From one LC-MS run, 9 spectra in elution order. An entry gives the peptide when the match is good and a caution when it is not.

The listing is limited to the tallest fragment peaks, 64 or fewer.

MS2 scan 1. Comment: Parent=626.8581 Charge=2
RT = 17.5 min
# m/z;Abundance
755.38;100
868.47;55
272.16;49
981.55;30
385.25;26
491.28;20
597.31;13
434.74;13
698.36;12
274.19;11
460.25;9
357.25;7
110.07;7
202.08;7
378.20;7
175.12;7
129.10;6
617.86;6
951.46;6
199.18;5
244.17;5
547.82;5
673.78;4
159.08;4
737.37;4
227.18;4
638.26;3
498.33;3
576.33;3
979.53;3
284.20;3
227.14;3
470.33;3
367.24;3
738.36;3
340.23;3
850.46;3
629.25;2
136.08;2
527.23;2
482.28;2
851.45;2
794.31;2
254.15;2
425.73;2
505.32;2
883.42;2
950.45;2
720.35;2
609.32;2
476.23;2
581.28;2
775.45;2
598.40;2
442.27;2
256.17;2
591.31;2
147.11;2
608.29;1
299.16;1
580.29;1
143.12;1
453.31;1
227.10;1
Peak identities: 110.07 = immonium H, 159.08 = b2+, 175.12 = y1+, 199.18 = int. IL-CO, 227.18 = int. IL, 244.17 = a3+, 254.15 = b3-H2O+, 272.16 = b3+, 274.19 = y2+, 284.20 = int. GIL, 357.25 = a4+, 367.24 = b4-H2O+, 378.20 = y7++, 385.25 = b4+, 425.73 = y8-H2O++, 434.74 = y8++, 460.25 = y4+, 470.33 = a5+, 482.28 = y9-H2O++, 491.28 = y9++, 498.33 = b5+, 547.82 = y10++, 576.33 = y11++, 580.29 = y5-NH3+, 597.31 = y5+, 617.86 = precursor-H2O++, 698.36 = y6+, 737.37 = y7-H2O+, 738.36 = y7-NH3+, 755.38 = y7+, 775.45 = b8-H2O+, 850.46 = y8-H2O+, 868.47 = y8+, 979.53 = b10+, 981.55 = y9+
Candidates:
  TGILIGTHGEVR [99%]
Molecular formula: C54H93N17O17
Monoisotopic mass: 1251.6935 Da
Mass error: +6.5 ppm
Matched intensity: 86%
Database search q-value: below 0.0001
Protein: K Homology domain-containing protein (MMP0605, Q6LZL9)
Organism: Methanococcus maripaludis

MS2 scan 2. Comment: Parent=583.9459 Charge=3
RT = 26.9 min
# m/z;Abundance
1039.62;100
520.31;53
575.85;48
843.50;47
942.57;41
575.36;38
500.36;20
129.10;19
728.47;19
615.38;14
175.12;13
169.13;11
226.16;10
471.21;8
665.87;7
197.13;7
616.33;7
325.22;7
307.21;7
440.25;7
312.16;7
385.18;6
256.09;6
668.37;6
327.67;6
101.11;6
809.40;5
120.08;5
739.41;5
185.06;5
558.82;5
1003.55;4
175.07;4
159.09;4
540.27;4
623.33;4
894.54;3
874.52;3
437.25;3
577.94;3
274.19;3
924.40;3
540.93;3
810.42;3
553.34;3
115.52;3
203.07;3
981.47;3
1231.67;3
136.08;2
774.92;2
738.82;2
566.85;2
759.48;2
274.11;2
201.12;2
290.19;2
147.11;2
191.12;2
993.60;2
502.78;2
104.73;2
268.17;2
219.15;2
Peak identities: 136.08 = immonium Y, 159.09 = immonium W, 175.12 = y1+, 274.19 = y2+, 327.67 = b5++, 385.18 = b6++, 437.25 = y3+, 471.21 = b8++, 540.93 = y12+++, 577.94 = precursor-H2O+++, 623.33 = y4+, 738.82 = b11++, 981.47 = y7+
Candidates:
  ERRPDDGDWWYVR [90%]
Molecular formula: C78H108N24O23
Monoisotopic mass: 1748.8019 Da
Mass error: +8.0 ppm
Matched intensity: 9%
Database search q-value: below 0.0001
Protein: Small ribosomal subunit protein eS19 (rps19e, Q6M0W2)
Organism: Methanococcus maripaludis
Another precursor seems to contribute: KPVDIDILVR (2+), giving 226.16 = b2+, 325.22 = b3+, 440.25 = b4+, 500.36 = y4+, 553.34 = b5+, 615.38 = y5+, 668.37 = b6+, 728.47 = y6+, 843.50 = y7+, 894.54 = b8+, 942.57 = y8+, 993.60 = b9+, 1039.62 = y9+

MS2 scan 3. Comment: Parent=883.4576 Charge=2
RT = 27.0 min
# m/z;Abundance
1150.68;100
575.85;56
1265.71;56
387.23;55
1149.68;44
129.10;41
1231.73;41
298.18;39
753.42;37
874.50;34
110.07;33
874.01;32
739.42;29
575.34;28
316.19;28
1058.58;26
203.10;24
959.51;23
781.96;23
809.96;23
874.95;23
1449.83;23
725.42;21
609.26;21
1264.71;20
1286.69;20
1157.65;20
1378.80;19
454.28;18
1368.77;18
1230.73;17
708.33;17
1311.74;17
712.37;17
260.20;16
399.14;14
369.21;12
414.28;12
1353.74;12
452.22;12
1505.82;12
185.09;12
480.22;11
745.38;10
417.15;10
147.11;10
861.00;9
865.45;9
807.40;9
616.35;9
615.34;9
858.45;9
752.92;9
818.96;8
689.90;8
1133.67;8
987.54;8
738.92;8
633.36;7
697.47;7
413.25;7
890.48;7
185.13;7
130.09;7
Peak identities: 110.07 = immonium H, 129.10 = a2+, 452.22 = a5+, 480.22 = b5+, 609.26 = b6+, 708.33 = b7+, 712.37 = y13++, 745.38 = y7+, 807.40 = b8+, 858.45 = y8+, 874.95 = precursor-NH3++, 959.51 = y9+, 1058.58 = y10+, 1157.65 = y11+, 1286.69 = y12+
Candidates:
  GVDAHEVVTLTGAFHGR [90%]
Molecular formula: C77H120N24O24
Monoisotopic mass: 1764.8907 Da
Mass error: +5.6 ppm
Matched intensity: 22%
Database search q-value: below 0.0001
Protein: Acetylornithine aminotransferase (argD, Q729K3)
Organism: Nitratidesulfovibrio vulgaris
Another precursor seems to contribute: TTIAIDPVTRIEGHLK (2+), giving 147.11 = y1+, 203.10 = b2+, 260.20 = y2+, 316.19 = b3+, 387.23 = b4+, 454.28 = y4+, 1149.68 = y10+, 1264.71 = y11+

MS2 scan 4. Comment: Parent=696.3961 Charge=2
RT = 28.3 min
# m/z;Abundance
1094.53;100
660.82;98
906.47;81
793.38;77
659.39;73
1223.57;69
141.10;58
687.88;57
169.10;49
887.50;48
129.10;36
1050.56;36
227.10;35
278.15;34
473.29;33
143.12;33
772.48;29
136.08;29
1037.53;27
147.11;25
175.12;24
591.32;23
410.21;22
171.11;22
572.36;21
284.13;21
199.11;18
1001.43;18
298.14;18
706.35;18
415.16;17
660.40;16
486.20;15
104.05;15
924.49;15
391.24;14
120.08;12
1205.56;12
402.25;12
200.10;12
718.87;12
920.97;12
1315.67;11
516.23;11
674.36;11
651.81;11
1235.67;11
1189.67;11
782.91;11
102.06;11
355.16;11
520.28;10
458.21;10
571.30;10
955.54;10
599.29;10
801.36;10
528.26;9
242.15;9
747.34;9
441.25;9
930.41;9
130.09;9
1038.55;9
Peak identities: 102.06 = immonium E, 120.08 = immonium F, 136.08 = immonium Y, 175.12 = y1+, 674.36 = b5+, 687.88 = precursor-NH3++, 955.54 = b8+, 1235.67 = y10+
Candidates:
  RFEIQPIAYVR [90%]
Molecular formula: C65H102N18O16
Monoisotopic mass: 1390.7721 Da
Mass error: +4.0 ppm
Matched intensity: 10%
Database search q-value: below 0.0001
Protein: PhoH-related protein (DVU_0442, Q72EX6)
Organism: Nitratidesulfovibrio vulgaris
Another precursor seems to contribute: APEGMLSDAEIMK (2+), giving 147.11 = y1+, 169.10 = b2+, 278.15 = y2+, 298.14 = b3+, 355.16 = b4+, 391.24 = y3+, 486.20 = b5+, 591.32 = y5+, 706.35 = y6+, 793.38 = y7+, 906.47 = y8+, 1094.53 = y10+, 1223.57 = y11+

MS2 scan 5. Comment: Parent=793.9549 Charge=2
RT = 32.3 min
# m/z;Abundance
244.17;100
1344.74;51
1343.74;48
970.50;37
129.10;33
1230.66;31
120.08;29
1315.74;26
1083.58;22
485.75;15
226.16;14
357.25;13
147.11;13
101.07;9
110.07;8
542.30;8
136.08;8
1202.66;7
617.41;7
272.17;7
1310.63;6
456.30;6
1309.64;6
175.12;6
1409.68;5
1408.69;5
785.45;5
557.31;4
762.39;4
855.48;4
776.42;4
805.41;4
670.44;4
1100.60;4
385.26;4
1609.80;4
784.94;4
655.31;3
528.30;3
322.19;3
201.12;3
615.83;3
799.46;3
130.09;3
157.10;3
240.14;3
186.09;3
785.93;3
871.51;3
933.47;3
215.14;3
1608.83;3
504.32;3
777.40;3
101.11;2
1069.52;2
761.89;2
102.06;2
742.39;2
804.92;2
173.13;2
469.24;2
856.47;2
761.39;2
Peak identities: 101.07 = immonium Q, 101.11 = immonium K, 120.08 = immonium F, 129.10 = y1-H2O+, 130.09 = y1-NH3+, 147.11 = y1+, 186.09 = int. GQ, 215.14 = int. TL, 226.16 = y2-H2O+, 244.17 = y2+, 357.25 = y3+, 485.75 = b9++, 504.32 = y4+, 542.30 = b10++, 557.31 = b5+, 615.83 = b11++, 617.41 = y5+, 742.39 = b7+, 784.94 = precursor-H2O++, 785.45 = precursor-H2O++ 13C, 855.48 = b8+, 970.50 = b9+, 1083.58 = b10+, 1202.66 = a11+, 1230.66 = b11+, 1315.74 = a12+, 1343.74 = b12+, 1344.74 = b12+ 13C
Candidates:
  ATLRDGQLDLFLPK [99%]
Molecular formula: C72H119N19O21
Monoisotopic mass: 1585.8828 Da
Mass error: +7.8 ppm
Matched intensity: 79%
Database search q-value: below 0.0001
Protein: Heat shock protein, Hsp20 family (DVU_2442, Q729B0)
Organism: Nitratidesulfovibrio vulgaris

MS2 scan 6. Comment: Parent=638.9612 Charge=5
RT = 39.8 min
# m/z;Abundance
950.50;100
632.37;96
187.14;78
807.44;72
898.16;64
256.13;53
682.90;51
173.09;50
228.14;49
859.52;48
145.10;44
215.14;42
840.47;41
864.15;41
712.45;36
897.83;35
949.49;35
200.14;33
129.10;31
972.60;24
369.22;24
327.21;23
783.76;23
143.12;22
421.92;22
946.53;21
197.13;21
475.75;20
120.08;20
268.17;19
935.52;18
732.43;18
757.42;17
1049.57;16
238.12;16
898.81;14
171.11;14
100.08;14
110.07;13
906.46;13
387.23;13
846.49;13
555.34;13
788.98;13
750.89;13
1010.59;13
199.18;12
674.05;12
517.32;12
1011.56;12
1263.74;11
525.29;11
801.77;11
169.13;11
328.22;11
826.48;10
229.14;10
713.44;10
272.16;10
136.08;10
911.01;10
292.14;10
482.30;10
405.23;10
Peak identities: 110.07 = immonium H, 120.08 = immonium F, 129.10 = y1-H2O+, 143.12 = int. AV-CO, 145.10 = a2+, 171.11 = int. AV, 173.09 = b2+, 187.14 = int. TI-CO, 197.13 = int. TI-H2O, 200.14 = int. KA, 215.14 = int. TI, 256.13 = b3-H2O+, 272.16 = int. TAV, 292.14 = int. PGH, 369.22 = b4-H2O+, 387.23 = b4+, 405.23 = int. PGHI, 421.92 = y11+++, 482.30 = b5-H2O+, 555.34 = y9++, 632.37 = y11++, 674.05 = y18+++, 682.90 = y12++, 712.45 = y6+, 732.43 = y13++, 783.76 = y21+++, 788.98 = y14++, 807.44 = y22+++, 840.47 = y23+++, 846.49 = y15++, 859.52 = y7+, 864.15 = y24+++, 897.83 = y25+++, 898.16 = y25+++ 13C, 911.01 = y16++, 935.52 = y26+++, 946.53 = y17++, 972.60 = y8+, 1010.59 = y18++, 1263.74 = y11+
Candidates:
  ATTILTAVADDVKAEDIVTPGHIFPLRAQK [99%]
Molecular formula: C143H236N38O44
Monoisotopic mass: 3189.7398 Da
Mass error: +9.3 ppm
Matched intensity: 72%
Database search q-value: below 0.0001
Protein: Riboflavin biosynthesis protein RibBA (ribAB, Q72CT4)
Organism: Nitratidesulfovibrio vulgaris

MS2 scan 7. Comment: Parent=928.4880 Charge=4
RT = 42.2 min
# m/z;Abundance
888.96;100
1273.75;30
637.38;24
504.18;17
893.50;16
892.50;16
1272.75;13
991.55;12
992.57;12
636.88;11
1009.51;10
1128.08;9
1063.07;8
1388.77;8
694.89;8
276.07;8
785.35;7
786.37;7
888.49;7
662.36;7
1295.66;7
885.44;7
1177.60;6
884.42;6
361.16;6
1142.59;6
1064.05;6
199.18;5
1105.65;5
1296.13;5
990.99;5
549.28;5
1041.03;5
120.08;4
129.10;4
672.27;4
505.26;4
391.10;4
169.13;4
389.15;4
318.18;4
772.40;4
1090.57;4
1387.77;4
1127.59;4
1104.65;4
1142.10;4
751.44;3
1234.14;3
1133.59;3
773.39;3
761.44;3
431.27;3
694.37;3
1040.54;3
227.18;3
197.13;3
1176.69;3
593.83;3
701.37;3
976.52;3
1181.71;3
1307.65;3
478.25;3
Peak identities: 120.08 = immonium F, 199.18 = a2+, 227.18 = b2+, 478.25 = y4+, 549.28 = y5+, 662.36 = y6+, 761.44 = y7+, 976.52 = y9+, 1090.57 = y10+, 1177.60 = y11+
Candidates:
  IIPTGDEVLDFTLRPEPGAGQVVESNSQVLATMAR [60%]

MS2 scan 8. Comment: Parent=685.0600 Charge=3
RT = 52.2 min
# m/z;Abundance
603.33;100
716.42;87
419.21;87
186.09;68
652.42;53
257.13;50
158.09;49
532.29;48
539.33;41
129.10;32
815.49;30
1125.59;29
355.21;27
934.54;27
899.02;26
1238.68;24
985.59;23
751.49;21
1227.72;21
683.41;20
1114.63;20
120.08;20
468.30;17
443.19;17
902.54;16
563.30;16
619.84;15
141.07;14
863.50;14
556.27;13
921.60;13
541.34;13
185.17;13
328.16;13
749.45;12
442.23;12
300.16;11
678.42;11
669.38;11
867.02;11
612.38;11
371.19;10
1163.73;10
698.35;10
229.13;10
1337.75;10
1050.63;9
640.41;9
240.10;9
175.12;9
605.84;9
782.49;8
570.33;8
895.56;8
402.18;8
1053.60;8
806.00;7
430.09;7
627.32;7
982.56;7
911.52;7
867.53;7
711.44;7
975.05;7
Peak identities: 158.09 = a2+, 175.12 = y1+, 186.09 = b2+, 229.13 = a3+, 240.10 = b3-NH3+, 257.13 = b3+, 300.16 = int. ADI, 328.16 = b4+, 355.21 = y3-CH4SO+, 402.18 = y3-NH3+, 419.21 = y3+, 443.19 = b5+, 468.30 = y4-CH4SO+, 532.29 = y4+, 539.33 = y5-CH4SO+, 556.27 = b6+, 563.30 = b12++, 603.33 = y5+, 605.84 = y11-NH3++, 619.84 = b13++, 627.32 = b7+, 652.42 = y6-CH4SO+, 669.38 = b14++, 678.42 = y12++, 698.35 = b8+, 716.42 = y6+, 749.45 = y14++, 751.49 = y7-CH4SO+, 815.49 = y7+, 863.50 = y16++, 867.02 = y17-CH4SO++, 899.02 = y17++, 902.54 = y18-CH4SO++, 934.54 = y18++, 985.59 = y9+, 1050.63 = y10-CH4SO+, 1114.63 = y10+, 1125.59 = b12+, 1163.73 = y11-CH4SO+, 1227.72 = y11+, 1238.68 = b13+, 1337.75 = b14+
Candidates:
  NAAADIAAKLEGLVLAIPM[+15.9949]R [99%]
Molecular formula: C90H157N25O27S
Monoisotopic mass: 2052.1401 Da
Mass error: +8.8 ppm
Matched intensity: 82%
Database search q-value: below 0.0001
Protein: Large ribosomal subunit protein bL9 (rplI, Q72DH1)
Organism: Nitratidesulfovibrio vulgaris

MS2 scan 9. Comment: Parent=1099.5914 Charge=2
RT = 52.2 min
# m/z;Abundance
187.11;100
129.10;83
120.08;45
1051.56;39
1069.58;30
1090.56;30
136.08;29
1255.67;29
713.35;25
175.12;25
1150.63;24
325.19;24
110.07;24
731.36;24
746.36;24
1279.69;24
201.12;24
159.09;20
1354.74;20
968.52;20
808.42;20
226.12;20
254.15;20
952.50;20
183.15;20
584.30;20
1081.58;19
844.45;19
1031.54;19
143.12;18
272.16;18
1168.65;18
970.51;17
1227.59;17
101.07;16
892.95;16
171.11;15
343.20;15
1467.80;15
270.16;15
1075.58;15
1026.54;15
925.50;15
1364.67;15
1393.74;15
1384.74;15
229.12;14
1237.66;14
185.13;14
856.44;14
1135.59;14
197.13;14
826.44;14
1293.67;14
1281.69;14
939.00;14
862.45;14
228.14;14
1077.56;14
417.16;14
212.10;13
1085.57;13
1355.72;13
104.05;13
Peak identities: 110.07 = immonium H, 120.08 = immonium F, 143.12 = a2+, 171.11 = b2+, 187.11 = y2+, 254.15 = b3-H2O+, 272.16 = b3+, 325.19 = b4-H2O+, 343.20 = b4+, 584.30 = b7-H2O+, 713.35 = b8-H2O+, 731.36 = b8+, 826.44 = b9-H2O+, 844.45 = b9+, 925.50 = b10-H2O+, 1026.54 = b11-H2O+, 1237.66 = y12-H2O+, 1255.67 = y12+, 1354.74 = y13+, 1467.80 = y14+
Candidates:
  LGTASTAELVTFAIEHGLTVPA [90%]
Molecular formula: C99H160N24O32
Monoisotopic mass: 2197.1630 Da
Mass error: +2.4 ppm
Matched intensity: 36%
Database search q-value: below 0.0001
Protein: DNA-binding response regulator, LuxR family (DVU_2577, Q728M6)
Organism: Nitratidesulfovibrio vulgaris

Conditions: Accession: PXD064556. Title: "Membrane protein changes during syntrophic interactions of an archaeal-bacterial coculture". Species listed for the study: Nitratidesulfovibrio vulgaris str. Hildenborough and Methanococcus maripaludis S2. Recorded for this sample: material: whole cells; medium: CCMA medium, anaerobic, 37 °C; time: stationary phase. The peptides result from digestion with trypsin. Measured on Orbitrap Exploris 480 (HCD).